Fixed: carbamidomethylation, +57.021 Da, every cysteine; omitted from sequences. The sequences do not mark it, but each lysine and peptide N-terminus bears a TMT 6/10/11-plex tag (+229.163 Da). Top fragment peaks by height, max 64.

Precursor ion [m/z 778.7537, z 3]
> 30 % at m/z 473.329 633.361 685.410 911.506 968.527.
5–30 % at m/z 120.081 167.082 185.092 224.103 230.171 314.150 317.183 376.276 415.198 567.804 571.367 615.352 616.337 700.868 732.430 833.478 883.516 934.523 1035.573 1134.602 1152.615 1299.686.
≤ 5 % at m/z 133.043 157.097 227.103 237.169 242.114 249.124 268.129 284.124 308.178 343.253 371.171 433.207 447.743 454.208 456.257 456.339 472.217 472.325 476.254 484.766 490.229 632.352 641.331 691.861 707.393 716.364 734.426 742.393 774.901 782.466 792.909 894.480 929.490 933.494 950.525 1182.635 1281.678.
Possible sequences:
  LLDNPEGPSFTTTVCPK, secure, 99%
Mods: only the fixed ones; Theoretical neutral mass: 2333.2343 Da; Backbone bonds with an ion: 15 of 16; Protein: Fibrocystin-L (CHLRE_07g340450v5, A0A2K3DKH4); Taxon: Chlamydomonas reinhardtii; Observed mass: 2333.239 Da
Labelled peaks: 376.276 (y1), 473.329 (y2), 237.169 (y2++), 633.361 (y3), 317.183 (y3++), 732.430 (y4), 833.478 (y5), 934.523 (y6), 1035.573 (y7), 1182.635 (y8), 343.253 (b1), 456.339 (b2), 571.367 (b3), 685.410 (b4), 782.466 (b5), 911.506 (b6), 968.527 (b7), 1152.615 (b9), 1299.686 (b10), 615.352 (y3-H2O), 616.337 (y3-NH3), 894.480 (b6-NH3), 950.525 (b7-H2O), 1134.602 (b9-H2O), 1281.678 (b10-H2O), 883.516 (a6), 157.097 (int PS-CO), 167.082 (int PS-H2O), 185.092 (int PS), 224.103 (int GPS-H2O), 227.103 (int PE), 242.114 (int GPS), 249.124 (int FT), 284.124 (int PEG), 433.207 (int PSFT), 120.081 (Imm-F), 133.043 (Imm-C(cam)), 230.171 (tag ion)

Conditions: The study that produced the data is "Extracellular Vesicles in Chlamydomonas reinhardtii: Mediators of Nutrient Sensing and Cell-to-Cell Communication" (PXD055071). The analysed material came from Chlamydomonas reinhardtii. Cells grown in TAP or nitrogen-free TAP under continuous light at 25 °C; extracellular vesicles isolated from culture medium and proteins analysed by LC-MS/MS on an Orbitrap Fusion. Experimental condition: material: extracellular vesicles from culture medium. Protein digestion was performed with trypsin. Spectra from Orbitrap Fusion, fragmentation method HCD.